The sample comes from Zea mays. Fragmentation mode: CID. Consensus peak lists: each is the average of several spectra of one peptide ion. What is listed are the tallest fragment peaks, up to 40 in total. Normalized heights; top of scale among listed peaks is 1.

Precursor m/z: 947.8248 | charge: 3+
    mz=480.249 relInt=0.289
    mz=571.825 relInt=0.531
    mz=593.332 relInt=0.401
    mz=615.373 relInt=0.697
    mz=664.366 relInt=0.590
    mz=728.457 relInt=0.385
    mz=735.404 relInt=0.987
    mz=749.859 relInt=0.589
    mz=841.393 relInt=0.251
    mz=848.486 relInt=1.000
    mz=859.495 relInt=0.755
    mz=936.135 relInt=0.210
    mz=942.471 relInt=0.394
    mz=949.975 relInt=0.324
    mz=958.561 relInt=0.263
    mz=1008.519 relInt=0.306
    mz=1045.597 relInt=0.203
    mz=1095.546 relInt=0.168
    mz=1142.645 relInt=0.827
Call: HGSVVLAAIC[+57.0215]SSTNTSNPSVMIGAGLVAK
Assignment confidence: high
Modified residues: carbamidomethylation on C10; Chemical formula: C120H205N35O40S2; Theoretical neutral mass: 2840.4524 Da; Explained intensity: 90%
Marked peaks: 480.249 is b5, 571.825 is y12++, 593.332 is b6, 615.373 is y7, 664.366 is b7, 728.457 is y8, 735.404 is b8, 749.859 is b15++, 841.393 is b17-H2O++, 848.486 is b9, 859.495 is y9, 958.561 is y10, 1008.519 is b10, 1045.597 is y11, 1095.546 is b11, 1142.645 is y12